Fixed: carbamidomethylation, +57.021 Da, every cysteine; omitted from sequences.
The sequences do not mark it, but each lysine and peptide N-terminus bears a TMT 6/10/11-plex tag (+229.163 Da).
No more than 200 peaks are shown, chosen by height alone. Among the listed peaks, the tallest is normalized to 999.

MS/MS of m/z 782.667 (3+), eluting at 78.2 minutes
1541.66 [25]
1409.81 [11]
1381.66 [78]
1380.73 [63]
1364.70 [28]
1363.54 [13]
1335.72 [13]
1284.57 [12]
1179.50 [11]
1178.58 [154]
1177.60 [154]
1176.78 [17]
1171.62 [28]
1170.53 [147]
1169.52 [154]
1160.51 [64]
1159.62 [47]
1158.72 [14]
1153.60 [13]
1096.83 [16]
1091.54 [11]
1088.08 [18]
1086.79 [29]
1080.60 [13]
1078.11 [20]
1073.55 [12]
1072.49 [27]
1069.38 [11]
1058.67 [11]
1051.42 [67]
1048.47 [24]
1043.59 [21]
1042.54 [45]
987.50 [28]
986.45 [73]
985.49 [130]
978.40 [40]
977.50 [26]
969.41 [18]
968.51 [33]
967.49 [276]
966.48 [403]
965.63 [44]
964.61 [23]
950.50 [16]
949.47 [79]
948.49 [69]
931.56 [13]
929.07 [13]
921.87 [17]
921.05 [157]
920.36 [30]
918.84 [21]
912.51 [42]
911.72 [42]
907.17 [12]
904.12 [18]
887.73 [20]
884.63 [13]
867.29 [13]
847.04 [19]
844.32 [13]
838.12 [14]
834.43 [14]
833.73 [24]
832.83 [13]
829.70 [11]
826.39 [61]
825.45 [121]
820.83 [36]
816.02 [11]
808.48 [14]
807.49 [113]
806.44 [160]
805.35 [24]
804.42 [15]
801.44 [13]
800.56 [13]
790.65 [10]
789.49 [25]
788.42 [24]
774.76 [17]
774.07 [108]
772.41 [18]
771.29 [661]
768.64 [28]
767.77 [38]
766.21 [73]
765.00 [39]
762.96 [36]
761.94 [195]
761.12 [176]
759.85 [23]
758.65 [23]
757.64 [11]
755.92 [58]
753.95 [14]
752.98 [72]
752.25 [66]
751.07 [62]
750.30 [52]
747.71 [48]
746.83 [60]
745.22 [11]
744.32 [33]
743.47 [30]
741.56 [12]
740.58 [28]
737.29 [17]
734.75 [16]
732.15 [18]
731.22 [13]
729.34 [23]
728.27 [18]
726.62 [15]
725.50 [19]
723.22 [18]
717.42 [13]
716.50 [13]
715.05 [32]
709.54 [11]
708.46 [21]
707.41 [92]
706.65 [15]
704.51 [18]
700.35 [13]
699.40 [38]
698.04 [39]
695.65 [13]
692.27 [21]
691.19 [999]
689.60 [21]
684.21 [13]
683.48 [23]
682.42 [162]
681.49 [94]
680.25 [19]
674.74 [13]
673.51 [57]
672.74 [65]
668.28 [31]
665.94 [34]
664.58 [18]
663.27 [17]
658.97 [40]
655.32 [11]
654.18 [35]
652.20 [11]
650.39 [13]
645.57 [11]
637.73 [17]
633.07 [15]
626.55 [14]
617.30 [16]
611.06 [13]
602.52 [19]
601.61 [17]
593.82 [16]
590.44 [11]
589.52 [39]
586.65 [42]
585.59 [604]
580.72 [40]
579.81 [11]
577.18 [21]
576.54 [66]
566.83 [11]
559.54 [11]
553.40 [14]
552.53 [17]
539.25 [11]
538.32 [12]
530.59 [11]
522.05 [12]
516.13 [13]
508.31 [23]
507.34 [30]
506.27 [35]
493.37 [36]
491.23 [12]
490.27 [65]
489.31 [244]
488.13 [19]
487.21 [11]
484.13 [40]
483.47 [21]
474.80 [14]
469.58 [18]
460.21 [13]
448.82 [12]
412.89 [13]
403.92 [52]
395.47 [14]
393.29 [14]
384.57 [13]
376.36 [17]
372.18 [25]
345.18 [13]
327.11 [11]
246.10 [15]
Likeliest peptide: SGDW[+31.9898]VCPNPSCGNM[+15.9949]NFAR
ID confidence: 0.90
Close rivals: n/a
Modifications: dioxidation on W4 and oxidation on M14
Chemical formula: C93[13C]4H145N28[15N]O33S3
Explained intensity: 43%
Bond coverage: 9 of 17
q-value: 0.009
Residues the ladder does not order: S1-D3, P7-N8, G12-N15, F16-R18
Fragment ions: {"825.45": "y7", "985.49": "y8", "1072.49": "y9", "1169.52": "y10", "585.59": "y10(2+)", "1380.73": "y12", "691.19": "y12(2+)", "771.29": "y13(2+)", "489.31": "b3", "707.41": "b4", "806.44": "b5", "966.48": "b6", "1177.60": "b8", "681.49": "b10(2+)", "977.50": "b15(2+)", "788.42": "b5-18", "948.49": "b6-18", "1160.51": "b8-17", "708.46": "b4+i", "826.39": "y7+i", "986.45": "y8+i", "1073.55": "y9+i"}

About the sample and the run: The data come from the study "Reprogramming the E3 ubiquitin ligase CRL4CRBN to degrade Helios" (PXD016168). Sampled organism(s): Homo sapiens. The study develops small-molecule molecular glues that reprogram the CRL4-CRBN E3 ligase to degrade the Treg transcription factor Helios. Global proteomics in Jurkat cells treated with DMSO (triplicate) or 1 µM of compound ALV1 or ALV2 for 4 hours assesses degradation selectivity, with all conditions multiplexed in one TMT 11-plex pool analysed as 24 fractions. Sample details: run type: fraction series; strain: Jurkat; material: cells; health: T-cell acute lymphoblastic leukemia cell line; time: 4 hours; tmt channels: vehicle (DMSO) x3, ALV1 1 µM, ALV2 1 µM; fraction: 24. Peptides were generated by digestion with trypsin. Fragmentation was carried out by CID, with Orbitrap Fusion Lumos as the instrument. Low-resolution MS/MS; allow 0.5 m/z on fragment masses.